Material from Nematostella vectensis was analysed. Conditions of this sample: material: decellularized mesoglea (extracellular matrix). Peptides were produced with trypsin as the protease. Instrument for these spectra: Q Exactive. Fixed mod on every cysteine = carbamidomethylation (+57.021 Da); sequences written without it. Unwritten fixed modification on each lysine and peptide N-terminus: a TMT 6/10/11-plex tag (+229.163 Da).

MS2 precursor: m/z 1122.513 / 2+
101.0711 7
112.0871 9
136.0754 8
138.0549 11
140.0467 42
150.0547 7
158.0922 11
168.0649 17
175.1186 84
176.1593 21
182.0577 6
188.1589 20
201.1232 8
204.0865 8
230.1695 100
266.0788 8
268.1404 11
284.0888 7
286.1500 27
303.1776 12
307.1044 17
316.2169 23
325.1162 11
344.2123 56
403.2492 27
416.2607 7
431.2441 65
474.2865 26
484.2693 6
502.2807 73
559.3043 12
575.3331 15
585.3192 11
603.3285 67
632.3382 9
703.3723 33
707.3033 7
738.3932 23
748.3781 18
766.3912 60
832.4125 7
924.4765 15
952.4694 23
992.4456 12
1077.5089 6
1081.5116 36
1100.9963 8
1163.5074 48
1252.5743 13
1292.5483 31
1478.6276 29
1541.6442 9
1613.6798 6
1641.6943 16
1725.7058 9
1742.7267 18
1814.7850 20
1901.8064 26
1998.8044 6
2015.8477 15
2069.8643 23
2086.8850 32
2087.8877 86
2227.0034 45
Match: NSATYWEGNCEAESLQR [confident, 99%]
Formula: C91[13C]4H143N26[15N]O34S
Calculated mass: 2243.0116 Da
Bond coverage: 14 of 16
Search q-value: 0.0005
Protein: threonine--tRNA ligase (NEMVEDRAFT_v1g219591, A7SYN6)
Fragment assignments: [(175.1186, "y1"), (303.1776, "y2"), (416.2607, "y3"), (632.3382, "y5"), (703.3723, "y6"), (832.4125, "y7"), (992.4456, "y8"), (1163.5074, "y10"), (1292.5483, "y11"), (1478.6276, "y12"), (1641.6943, "y13"), (1742.7267, "y14"), (344.2123, "b1"), (431.2441, "b2"), (502.2807, "b3"), (603.3285, "b4"), (766.3912, "b5"), (952.4694, "b6"), (1081.5116, "b7"), (1252.5743, "b9"), (1541.6442, "b11"), (158.0922, "y1-NH3"), (286.1500, "y2-NH3"), (1725.7058, "y14-NH3"), (484.2693, "b3-H2O"), (585.3192, "b4-H2O"), (748.3781, "b5-H2O"), (316.2169, "a1"), (403.2492, "a2"), (474.2865, "a3"), (575.3331, "a4"), (738.3932, "a5"), (924.4765, "a6"), (201.1232, "int SL"), (101.0711, "Imm-Q"), (112.0871, "Imm-R-NH3"), (136.0754, "Imm-Y"), (230.1695, "intact tag")]